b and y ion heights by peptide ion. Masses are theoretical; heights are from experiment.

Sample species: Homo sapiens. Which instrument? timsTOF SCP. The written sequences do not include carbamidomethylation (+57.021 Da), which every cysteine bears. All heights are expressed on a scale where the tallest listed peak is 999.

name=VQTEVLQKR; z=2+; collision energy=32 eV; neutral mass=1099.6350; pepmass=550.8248
Ion m/z	norm. int.	Ion
228.134	943	b2+
329.182	328	b3+
431.272	967	y3+
544.357	695	y4+
643.425	480	y5+
772.468	847	y6+
873.515	999	y7+
1001.574	775	y8+
END

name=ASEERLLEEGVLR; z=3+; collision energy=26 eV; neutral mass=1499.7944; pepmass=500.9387
Ion m/z	norm. int.	Ion
287.135	568	b5++
288.203	357	y2+
351.693	691	y6++
444.293	550	y4+
542.827	431	y9++
573.263	462	b5+
573.336	467	y5+
607.349	484	y10++
663.849	40	b12++
671.870	753	y11++
686.347	379	b6+
702.378	700	y6+
715.386	999	y12++
799.431	365	b7+
928.473	357	b8+
928.546	211	y8+
END

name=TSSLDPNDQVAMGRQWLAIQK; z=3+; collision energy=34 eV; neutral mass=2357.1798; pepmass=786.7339
Ion m/z	norm. int.	Ion
275.171	689	y2+
276.119	557	b3+
389.203	402	b4+
459.293	350	y4+
504.230	999	b5+
550.322	815	y9++
572.377	264	y5+
601.283	201	b6+
615.842	586	y10++
651.361	695	y11++
764.924	683	y13++
830.353	511	b8+
927.986	913	y16++
985.499	471	y17++
1042.041	557	y18++
1085.557	454	y19++
1129.073	304	y20++
END

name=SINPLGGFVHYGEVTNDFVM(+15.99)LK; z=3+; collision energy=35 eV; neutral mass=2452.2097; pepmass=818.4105
Ion m/z	norm. int.	Ion
315.166	353	b3+
407.232	292	y3+
511.775	999	b10++
525.303	613	b5+
582.325	149	b6+
639.346	453	b7+
653.369	591	y5+
784.874	530	y13++
936.453	320	y16++
964.964	502	y17++
1021.506	105	y18++
1070.033	486	y19++
1097.517	105	b20++
END

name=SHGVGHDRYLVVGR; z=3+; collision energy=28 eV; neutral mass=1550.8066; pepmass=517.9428
Ion m/z	norm. int.	Ion
225.098	474	b2+
282.120	382	b3+
331.209	289	y3+
381.188	359	b4+
423.702	417	b8++
430.277	540	y4+
431.767	548	y7++
438.210	270	b5+
489.280	999	y8++
505.234	281	b9++
543.361	420	y5+
557.809	370	y9++
586.320	520	y10++
611.310	366	b11++
635.854	926	y11++
660.844	505	b12++
664.365	482	y12++
706.425	293	y6+
862.526	247	y7+
977.553	201	y8+
END

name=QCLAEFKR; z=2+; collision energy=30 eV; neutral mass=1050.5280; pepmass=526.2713
Ion m/z	norm. int.	Ion
289.096	301	b2+
303.214	530	y2+
402.181	331	b3+
450.282	785	y3+
473.218	341	b4+
579.325	999	y4+
650.362	459	y5+
763.446	296	y6+
877.424	275	b7+
923.477	479	y7+
END

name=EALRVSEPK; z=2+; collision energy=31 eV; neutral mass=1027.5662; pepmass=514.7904
Ion m/z	norm. int.	Ion
244.166	804	y2+
460.240	601	y4+
470.272	187	b4+
569.341	343	b5+
656.373	999	b6+
785.415	952	b7+
828.494	375	y7+
899.531	507	y8+
END

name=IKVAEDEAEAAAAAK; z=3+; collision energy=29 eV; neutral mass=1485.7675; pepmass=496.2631
Ion m/z	norm. int.	Ion
360.224	835	y4+
431.261	765	y5+
502.298	999	y6+
541.334	819	b5+
631.341	500	y7+
656.361	765	b6+
702.378	265	y8+
785.404	523	b7+
831.421	515	y9+
856.441	585	b8+
985.484	710	b9+
END